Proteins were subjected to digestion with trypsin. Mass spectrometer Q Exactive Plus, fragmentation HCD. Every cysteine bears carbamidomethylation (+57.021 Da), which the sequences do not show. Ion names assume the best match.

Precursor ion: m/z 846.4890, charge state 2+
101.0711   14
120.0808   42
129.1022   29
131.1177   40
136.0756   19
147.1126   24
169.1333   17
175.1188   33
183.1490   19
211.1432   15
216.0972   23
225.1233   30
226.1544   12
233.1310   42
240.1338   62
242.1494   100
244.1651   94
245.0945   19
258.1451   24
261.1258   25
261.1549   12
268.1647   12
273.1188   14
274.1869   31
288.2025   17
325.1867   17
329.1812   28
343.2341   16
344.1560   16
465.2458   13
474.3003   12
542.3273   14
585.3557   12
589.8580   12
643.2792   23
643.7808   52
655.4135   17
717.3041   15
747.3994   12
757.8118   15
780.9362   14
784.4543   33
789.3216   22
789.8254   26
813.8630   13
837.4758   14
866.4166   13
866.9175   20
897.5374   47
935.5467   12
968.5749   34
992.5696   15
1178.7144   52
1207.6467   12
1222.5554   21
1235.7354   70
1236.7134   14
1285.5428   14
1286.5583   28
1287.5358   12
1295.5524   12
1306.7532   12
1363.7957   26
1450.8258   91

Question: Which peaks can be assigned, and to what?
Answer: 147.1126 = y1, 244.1651 = y2, 343.2341 = y3, 542.3273 = y5, 655.4135 = y6, 784.4543 = y7, 897.5374 = y8, 968.5749 = y9, 1178.7144 = y11, 589.8580 = y11^2, 1235.7354 = y12, 1363.7957 = y14, 1450.8258 = y15, 242.1494 = b2, 329.1812 = b3, 129.1022 = y1-H2O, 226.1544 = y2-H2O, 780.9362 = y16-H2O^2, 225.1233 = b2-NH3, 837.4758 = prec-H2O^2, 183.1490 = int PL-CO, 211.1432 = int PL, 216.0972 = int QS, 268.1647 = int GPL, 273.1188 = int QSG, 325.1867 = int QVP, 344.1560 = int QSGA, 101.0711 = imm(Q)

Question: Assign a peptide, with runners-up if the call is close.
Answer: IQSGAGPLAIELAQVPK
Confidence: 99%
Next best: none in contention